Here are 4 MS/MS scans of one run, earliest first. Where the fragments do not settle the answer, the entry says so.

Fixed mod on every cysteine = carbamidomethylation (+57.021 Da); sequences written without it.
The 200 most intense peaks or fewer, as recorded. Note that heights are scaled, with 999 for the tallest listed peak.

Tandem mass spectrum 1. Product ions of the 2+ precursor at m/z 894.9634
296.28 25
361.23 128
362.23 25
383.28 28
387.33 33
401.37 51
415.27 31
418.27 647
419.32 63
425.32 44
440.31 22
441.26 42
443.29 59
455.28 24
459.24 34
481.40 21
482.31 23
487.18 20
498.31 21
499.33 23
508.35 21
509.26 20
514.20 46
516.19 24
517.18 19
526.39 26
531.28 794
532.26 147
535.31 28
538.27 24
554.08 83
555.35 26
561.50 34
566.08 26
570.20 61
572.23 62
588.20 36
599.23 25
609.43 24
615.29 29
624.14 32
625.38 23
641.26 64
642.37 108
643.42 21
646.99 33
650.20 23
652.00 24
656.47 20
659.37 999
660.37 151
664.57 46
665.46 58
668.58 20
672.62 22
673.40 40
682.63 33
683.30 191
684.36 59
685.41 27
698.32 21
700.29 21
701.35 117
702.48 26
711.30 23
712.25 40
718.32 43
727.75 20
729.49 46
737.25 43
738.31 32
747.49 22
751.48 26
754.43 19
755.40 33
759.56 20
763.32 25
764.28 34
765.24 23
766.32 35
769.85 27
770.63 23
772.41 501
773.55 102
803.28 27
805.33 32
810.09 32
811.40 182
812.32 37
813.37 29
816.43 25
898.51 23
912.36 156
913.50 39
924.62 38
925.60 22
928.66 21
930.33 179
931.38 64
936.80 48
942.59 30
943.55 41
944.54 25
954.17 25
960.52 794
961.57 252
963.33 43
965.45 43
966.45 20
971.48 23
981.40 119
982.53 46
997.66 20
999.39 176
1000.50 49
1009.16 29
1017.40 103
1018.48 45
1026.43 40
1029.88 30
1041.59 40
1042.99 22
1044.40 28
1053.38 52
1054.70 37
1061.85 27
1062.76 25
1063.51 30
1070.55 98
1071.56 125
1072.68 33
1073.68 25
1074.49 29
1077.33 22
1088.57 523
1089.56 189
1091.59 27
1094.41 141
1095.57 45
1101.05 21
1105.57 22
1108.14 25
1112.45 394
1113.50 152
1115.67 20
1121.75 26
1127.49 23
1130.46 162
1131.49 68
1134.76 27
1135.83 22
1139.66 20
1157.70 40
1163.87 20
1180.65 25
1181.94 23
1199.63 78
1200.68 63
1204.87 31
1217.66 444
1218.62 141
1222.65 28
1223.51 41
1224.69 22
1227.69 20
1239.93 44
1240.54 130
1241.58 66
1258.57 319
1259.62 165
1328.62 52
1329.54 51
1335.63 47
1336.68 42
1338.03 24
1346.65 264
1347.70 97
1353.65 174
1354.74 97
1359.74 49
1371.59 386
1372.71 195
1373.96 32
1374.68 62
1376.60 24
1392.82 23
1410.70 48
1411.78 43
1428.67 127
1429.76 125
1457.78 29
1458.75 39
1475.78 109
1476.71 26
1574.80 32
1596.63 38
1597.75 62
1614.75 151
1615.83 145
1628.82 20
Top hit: LTVEEEQTSLQLGWR (near certain)
Share of listed intensity explained: 71% | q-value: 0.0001 | Stretches of unproven order: L1-T2
Peak assignments: 361.23 -> y(2), 362.23 -> y(2) iso1, 415.27 -> a(4), 418.27 -> y(3), 419.32 -> y(3) iso1, 443.29 -> b(4), 531.28 -> y(4), 532.26 -> y(4) iso1, 572.23 -> b(5), 642.37 -> y(5)-NH3, 643.42 -> y(5)-NH3 iso1, 659.37 -> y(5), 660.37 -> y(5) iso1, 683.30 -> b(6)-H2O, 684.36 -> b(6)-H2O iso1, 701.35 -> b(6), 702.48 -> b(6) iso1, 754.43 -> y(6)-H2O, 755.40 -> y(6)-NH3, 772.41 -> y(6), 773.55 -> y(6) iso1, 811.40 -> b(7)-H2O, 912.36 -> b(8)-H2O, 913.50 -> b(8)-H2O iso1, 930.33 -> b(8), 931.38 -> b(8) iso1, 960.52 -> y(8), 961.57 -> y(8) iso1, 999.39 -> b(9)-H2O, 1017.40 -> b(9), 1018.48 -> b(9) iso1, 1070.55 -> y(9)-H2O, 1071.56 -> y(9)-NH3, 1072.68 -> y(9)-NH3 iso1, 1088.57 -> y(9), 1089.56 -> y(9) iso1, 1112.45 -> b(10)-H2O, 1130.46 -> b(10), 1131.49 -> b(10) iso1, 1199.63 -> y(10)-H2O, 1200.68 -> y(10)-H2O iso1, 1217.66 -> y(10), 1218.62 -> y(10) iso1, 1240.54 -> b(11)-H2O, 1258.57 -> b(11), 1259.62 -> b(11) iso1, 1328.62 -> y(11)-H2O, 1346.65 -> y(11), 1347.70 -> y(11) iso1, 1353.65 -> b(12)-H2O, 1354.74 -> b(12)-H2O iso1, 1371.59 -> b(12), 1372.71 -> b(12) iso1, 1410.70 -> b(13)-H2O, 1411.78 -> b(13)-H2O iso1, 1428.67 -> b(13), 1429.76 -> b(13) iso1, 1475.78 -> y(12), 1476.71 -> y(12) iso1, 1574.80 -> y(13), 1597.75 -> b(14)-NH3, 1614.75 -> b(14), 1615.83 -> b(14) iso1

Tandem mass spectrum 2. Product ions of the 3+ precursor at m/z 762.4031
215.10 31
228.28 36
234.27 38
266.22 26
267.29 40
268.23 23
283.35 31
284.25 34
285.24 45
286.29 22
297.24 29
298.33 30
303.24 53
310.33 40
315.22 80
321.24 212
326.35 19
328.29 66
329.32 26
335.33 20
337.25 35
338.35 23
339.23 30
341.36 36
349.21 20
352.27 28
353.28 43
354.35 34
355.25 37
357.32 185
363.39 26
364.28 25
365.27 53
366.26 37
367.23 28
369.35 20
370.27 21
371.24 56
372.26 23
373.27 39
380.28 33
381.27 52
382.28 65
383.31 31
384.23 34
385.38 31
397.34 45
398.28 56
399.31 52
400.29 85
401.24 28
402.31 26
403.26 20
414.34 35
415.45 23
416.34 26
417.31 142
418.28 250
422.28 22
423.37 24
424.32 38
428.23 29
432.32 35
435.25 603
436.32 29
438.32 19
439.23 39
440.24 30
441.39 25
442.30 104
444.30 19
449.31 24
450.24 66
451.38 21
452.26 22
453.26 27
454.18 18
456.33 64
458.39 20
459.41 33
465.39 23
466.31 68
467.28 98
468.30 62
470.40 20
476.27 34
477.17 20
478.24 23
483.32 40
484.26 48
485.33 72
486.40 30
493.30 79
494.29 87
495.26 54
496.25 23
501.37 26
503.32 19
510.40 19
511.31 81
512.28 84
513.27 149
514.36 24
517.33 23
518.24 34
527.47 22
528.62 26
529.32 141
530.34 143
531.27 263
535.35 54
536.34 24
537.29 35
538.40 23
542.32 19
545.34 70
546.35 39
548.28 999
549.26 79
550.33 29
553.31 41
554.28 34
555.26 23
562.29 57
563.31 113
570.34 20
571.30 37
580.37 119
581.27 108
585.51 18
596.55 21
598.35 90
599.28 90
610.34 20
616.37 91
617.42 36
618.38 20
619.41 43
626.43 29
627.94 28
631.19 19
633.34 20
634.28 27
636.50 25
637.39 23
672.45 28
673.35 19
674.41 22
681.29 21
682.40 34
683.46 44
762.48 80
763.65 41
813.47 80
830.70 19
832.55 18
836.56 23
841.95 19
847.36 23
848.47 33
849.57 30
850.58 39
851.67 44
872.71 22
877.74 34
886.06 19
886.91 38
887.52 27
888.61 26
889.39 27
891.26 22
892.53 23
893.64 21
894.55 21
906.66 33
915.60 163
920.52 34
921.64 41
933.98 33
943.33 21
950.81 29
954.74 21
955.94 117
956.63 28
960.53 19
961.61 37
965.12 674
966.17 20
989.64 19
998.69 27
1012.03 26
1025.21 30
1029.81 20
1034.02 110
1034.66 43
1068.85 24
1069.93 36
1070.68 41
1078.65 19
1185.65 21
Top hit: AFAEDLDIHAATAAEVFGVPLK (very likely)
Share of listed intensity explained: 14% | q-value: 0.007 | Stretches of unproven order: A1-F2, A3-F17, P20-K22
Peak assignments: 357.32 -> y(3), 456.33 -> y(4), 513.27 -> y(5), 514.36 -> y(5) iso1, 915.60 -> b(18)^2, 955.94 -> b(19)-H2O^2, 965.12 -> b(19)^2, 1034.02 -> y(20)^2

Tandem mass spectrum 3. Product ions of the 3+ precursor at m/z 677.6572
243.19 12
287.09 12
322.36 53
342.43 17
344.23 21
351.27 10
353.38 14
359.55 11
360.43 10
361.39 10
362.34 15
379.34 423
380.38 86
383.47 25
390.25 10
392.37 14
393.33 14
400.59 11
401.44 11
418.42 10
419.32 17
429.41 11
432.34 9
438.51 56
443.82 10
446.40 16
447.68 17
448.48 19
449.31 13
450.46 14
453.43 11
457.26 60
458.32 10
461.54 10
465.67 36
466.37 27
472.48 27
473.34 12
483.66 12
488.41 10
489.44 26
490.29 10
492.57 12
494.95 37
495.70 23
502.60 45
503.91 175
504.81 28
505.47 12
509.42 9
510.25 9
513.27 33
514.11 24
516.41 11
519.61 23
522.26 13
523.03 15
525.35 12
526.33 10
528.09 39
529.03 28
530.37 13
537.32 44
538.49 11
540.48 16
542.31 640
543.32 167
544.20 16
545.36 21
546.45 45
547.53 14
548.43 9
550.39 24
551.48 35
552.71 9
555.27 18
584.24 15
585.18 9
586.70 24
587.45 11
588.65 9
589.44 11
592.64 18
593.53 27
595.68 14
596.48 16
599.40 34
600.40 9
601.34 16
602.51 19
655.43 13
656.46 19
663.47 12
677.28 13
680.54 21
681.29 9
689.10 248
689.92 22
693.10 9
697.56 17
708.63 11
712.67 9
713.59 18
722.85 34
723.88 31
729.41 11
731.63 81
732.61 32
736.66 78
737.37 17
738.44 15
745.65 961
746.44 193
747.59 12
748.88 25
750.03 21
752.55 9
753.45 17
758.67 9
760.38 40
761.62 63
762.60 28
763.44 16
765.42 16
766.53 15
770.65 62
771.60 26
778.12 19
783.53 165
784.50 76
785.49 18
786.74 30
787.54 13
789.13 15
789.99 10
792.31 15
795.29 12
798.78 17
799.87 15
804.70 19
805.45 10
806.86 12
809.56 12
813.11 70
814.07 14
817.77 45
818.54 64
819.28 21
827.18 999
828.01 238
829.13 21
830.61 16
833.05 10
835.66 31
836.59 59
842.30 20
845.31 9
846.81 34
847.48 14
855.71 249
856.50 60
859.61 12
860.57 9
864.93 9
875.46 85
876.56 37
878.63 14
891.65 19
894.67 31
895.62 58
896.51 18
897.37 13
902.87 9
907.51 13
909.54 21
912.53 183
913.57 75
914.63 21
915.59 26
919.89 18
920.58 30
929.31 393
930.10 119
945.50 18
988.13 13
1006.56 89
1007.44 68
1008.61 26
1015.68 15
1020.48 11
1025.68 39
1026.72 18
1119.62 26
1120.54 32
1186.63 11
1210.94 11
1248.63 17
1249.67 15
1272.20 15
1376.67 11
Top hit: M[+15.9949]RDPMLDMLEQLYGFR (toss-up); else MRDPM[+15.9949]LDMLEQLYGFR (toss-up)
Localization is not certain.
Peak assignments (top candidate): 322.36 -> y(2), 379.34 -> y(3), 380.38 -> y(3) iso1, 503.91 -> b(8)^2, 542.31 -> y(4), 543.32 -> y(4) iso1, 689.10 -> b(11)^2, 745.65 -> b(12)^2, 760.38 -> b(6), 783.53 -> y(6), 784.50 -> y(6) iso1, 827.18 -> b(13)^2, 855.71 -> b(14)^2 or y(14)-H2O^2, 875.46 -> b(7), 876.56 -> b(7) iso1, 912.53 -> y(7), 913.57 -> y(7) iso1, 929.31 -> b(15)^2, 1006.56 -> b(8), 1007.44 -> b(8) iso1, 1025.68 -> y(8), 1026.72 -> y(8) iso1, 1119.62 -> b(9)

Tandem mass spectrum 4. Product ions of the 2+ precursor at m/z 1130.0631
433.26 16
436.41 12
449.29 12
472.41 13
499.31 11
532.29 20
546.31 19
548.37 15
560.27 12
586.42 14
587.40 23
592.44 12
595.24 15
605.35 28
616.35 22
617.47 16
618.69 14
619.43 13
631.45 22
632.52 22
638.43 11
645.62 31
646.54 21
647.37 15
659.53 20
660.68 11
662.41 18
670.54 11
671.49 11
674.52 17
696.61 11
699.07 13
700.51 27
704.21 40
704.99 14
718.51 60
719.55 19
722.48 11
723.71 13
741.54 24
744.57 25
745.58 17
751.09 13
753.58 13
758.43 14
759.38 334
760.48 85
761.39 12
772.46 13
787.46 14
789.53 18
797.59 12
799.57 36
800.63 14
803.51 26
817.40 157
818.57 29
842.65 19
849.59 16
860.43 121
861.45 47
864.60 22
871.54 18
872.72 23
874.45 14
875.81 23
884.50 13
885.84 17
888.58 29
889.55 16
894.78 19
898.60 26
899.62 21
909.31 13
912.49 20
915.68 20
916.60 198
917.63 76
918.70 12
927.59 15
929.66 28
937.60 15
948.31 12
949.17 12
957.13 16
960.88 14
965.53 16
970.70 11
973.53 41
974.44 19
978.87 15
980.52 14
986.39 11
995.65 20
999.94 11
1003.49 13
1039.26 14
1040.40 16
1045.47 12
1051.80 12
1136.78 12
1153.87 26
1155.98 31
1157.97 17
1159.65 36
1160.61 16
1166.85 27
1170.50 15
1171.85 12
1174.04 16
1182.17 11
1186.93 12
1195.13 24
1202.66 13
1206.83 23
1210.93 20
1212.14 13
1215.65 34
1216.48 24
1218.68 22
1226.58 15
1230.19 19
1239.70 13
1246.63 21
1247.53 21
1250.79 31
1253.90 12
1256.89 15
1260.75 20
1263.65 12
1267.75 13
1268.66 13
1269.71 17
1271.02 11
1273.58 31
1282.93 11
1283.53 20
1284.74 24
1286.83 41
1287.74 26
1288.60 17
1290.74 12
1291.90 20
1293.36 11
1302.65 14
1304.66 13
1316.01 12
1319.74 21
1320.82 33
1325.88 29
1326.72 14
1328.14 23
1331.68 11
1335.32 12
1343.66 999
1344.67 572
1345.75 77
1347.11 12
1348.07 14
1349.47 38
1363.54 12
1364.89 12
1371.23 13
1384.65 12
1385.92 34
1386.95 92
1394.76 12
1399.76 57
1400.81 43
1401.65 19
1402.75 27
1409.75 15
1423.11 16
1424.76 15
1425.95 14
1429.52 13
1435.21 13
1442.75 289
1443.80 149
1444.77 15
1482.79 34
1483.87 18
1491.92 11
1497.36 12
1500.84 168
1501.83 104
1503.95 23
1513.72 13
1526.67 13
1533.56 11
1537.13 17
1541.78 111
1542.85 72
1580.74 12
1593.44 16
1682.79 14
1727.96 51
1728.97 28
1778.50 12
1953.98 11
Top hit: LVGDFWVVPSWLTPPEECK (near certain)
Share of listed intensity explained: 58% | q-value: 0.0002 | Stretches of unproven order: L1-F5, P14-K19
Peak assignments: 718.51 -> b(6), 719.55 -> b(6) iso1, 759.38 -> y(6), 760.48 -> y(6) iso1, 817.40 -> b(7), 818.57 -> b(7) iso1, 860.43 -> y(7), 861.45 -> y(7) iso1, 864.60 -> y(14)^2, 888.58 -> a(8), 898.60 -> b(8)-H2O, 916.60 -> b(8), 917.63 -> b(8) iso1, 973.53 -> y(8), 974.44 -> y(8) iso1, 1159.65 -> y(9), 1160.61 -> y(9) iso1, 1246.63 -> y(10), 1286.83 -> b(11), 1287.74 -> b(11) iso1, 1343.66 -> y(11), 1344.67 -> y(11) iso1, 1399.76 -> b(12), 1400.81 -> b(12) iso1, 1442.75 -> y(12), 1443.80 -> y(12) iso1, 1482.79 -> b(13)-H2O, 1483.87 -> b(13)-H2O iso1, 1500.84 -> b(13), 1501.83 -> b(13) iso1, 1541.78 -> y(13), 1542.85 -> y(13) iso1, 1727.96 -> y(14), 1728.97 -> y(14) iso1

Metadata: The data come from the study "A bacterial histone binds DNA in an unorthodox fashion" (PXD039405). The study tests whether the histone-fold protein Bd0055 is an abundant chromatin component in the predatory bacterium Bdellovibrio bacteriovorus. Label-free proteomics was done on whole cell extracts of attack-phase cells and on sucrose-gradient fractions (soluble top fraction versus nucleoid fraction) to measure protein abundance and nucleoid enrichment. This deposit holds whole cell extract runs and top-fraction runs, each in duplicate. Experimental condition: organism: Bdellovibrio bacteriovorus; material: cells; extract: sucrose gradient top fraction (soluble cytosolic proteins); method: LTQ Orbitrap Velos, CID, 120 min stepped gradient. The enzyme used for digestion was trypsin. Note that fragmentation was by CID. The fragment scans are low resolution (about ±0.5 m/z).